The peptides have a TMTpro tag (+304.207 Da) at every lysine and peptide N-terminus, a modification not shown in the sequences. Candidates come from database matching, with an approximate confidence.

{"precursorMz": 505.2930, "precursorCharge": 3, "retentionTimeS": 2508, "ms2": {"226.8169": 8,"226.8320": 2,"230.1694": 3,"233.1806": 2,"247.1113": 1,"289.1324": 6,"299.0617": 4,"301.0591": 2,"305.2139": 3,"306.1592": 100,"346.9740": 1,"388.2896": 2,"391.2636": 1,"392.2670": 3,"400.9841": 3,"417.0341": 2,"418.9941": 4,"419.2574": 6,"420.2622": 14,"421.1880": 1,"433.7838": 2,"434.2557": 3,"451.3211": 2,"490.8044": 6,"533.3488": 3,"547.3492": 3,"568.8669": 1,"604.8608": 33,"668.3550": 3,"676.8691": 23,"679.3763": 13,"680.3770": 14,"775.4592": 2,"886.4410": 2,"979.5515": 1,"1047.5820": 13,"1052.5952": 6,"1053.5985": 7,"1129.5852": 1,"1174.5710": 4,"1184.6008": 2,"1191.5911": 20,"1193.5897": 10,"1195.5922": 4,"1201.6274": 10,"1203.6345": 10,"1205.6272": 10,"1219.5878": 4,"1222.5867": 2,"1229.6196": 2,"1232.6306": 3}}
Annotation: {"306.1592": "y2 +MR", "421.1880": "y3 +D", "434.2557": "b1 +E", "433.7838": "b2²⁺ +K", "490.8044": "b3²⁺ +N", "547.3492": "b4²⁺ +I", "604.8608": "b5²⁺ +D", "289.1324": "y2-NH3", "775.4592": "int. KNID", "305.2139": "whole tag"}
Proposed peptide: EKNIDMR [probable]
PTMs: only the fixed ones
Elemental formula: C52[13C]14H114N14[15N]4O19S
Calculated mass: 1512.8579 Da
Error: -0.5 ppm
Explained intensity: 41%
Bonds covered: 5 of 6
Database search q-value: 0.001
Protein: Glutamate dehydrogenase (Bd0717, Q6MPX2)
Protein positions: 395-401
Protein's organism: Bdellovibrio bacteriovorus
Measured neutral mass: 1512.857 Da
Residues the ladder does not order: M6-R7

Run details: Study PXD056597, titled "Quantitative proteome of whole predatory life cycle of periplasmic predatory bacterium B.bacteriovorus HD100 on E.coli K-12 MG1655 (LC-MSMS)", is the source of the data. The analysed material came from Bdellovibrio bacteriovorus HD100. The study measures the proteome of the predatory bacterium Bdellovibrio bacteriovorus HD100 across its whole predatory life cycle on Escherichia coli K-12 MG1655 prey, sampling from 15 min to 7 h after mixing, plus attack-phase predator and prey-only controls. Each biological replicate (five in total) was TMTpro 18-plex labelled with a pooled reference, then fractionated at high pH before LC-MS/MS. Cell pellets boiled in SDS/DTT, SP3 cleanup, trypsin digestion, TMTpro 18-plex labelling with pooled reference, high-pH reversed-phase prefractionation into 9 pools, nano-LC C18 DDA on Orbitrap with HCD. Conditions of this sample: strain: HD100 and K-12 MG1655; material: cell pellet; genotype: wild type; medium: Ca/HEPES buffer. Digest: trypsin. These spectra were measured on Orbitrap Fusion Lumos.